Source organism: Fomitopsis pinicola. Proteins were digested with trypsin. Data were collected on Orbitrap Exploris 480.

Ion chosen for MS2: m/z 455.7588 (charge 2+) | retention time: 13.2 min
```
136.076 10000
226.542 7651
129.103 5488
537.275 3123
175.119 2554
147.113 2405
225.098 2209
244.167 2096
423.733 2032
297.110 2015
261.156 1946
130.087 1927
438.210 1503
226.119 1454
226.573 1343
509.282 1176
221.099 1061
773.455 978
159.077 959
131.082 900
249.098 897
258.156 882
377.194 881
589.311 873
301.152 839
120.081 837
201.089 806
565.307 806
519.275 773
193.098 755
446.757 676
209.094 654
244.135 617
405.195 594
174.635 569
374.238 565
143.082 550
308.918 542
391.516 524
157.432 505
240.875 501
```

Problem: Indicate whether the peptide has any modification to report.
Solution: The answer is no.

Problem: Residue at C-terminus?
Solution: That is lysine (K).

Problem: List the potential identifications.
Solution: HSVNVLNK [firm]

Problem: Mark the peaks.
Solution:
147.113,y1
261.156,y2
374.238,y3
773.455,y7
225.098,b2
438.210,b4
537.275,b5
129.103,y1-H2O
130.087,y1-NH3
509.282,a5
446.757,precursor-H2O^2+
301.152,internal SVN

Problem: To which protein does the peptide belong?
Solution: DIS3-like exonuclease 2 (DAEQUDRAFT_660280, A0A165U432, Daedalea quercina), residues 451 to 458 (other genes whose proteins hold it: 1).